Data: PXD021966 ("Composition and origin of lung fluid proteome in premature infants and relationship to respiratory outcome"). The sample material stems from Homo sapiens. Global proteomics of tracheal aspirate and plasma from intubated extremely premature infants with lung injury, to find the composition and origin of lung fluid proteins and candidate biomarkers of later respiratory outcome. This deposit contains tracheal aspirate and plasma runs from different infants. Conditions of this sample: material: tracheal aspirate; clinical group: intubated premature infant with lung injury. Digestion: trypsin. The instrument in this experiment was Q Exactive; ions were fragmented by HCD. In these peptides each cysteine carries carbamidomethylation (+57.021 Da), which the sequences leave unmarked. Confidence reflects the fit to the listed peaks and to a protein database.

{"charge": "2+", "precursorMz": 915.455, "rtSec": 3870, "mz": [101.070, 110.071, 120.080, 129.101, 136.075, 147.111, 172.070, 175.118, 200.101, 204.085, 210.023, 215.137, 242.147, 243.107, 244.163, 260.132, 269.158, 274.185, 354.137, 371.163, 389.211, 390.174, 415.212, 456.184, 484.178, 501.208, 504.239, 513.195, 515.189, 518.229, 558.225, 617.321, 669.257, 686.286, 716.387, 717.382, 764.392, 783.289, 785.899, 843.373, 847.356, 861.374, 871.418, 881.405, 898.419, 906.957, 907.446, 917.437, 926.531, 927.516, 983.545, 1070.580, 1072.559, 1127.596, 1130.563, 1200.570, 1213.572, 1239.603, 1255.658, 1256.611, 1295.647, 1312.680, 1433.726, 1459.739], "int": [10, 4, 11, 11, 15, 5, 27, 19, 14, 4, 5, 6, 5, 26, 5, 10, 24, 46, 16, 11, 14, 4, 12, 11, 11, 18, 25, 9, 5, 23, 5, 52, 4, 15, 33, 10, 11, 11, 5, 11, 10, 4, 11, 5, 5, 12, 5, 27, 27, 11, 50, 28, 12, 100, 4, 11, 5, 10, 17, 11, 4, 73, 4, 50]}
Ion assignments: 175.12 y1; 274.19 y2; 389.21 y3; 504.24 y4; 617.32 y5; 716.39 y6; 926.53 y8; 983.55 y9; 1070.58 y10; 1127.60 y11; 1255.66 y12; 1312.68 y13; 1459.74 y14; 172.07 b2; 243.11 b3; 371.16 b4; 518.23 b5; 847.36 b9; 1213.57 b13; 1295.65 y13-NH3; 785.90 y15-NH3²⁺; 354.14 b4-NH3; 501.21 b5-NH3; 558.23 b6-NH3; 686.29 b7-NH3; 200.10 int. AQ; 390.17 int. FGQG; 101.07 immonium Q; 120.08 immonium F
First choice: GNAQFGQGSGPIVLDDVR
Chance of being right: 99%
Next best: nothing close
Theoretical neutral mass: 1828.9068 Da; Explained intensity: 70%; Bond coverage: 15 of 17; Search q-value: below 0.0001; Cleavage: one end was not made by the enzyme; Stretches of unproven order: G1-N2, P11-I12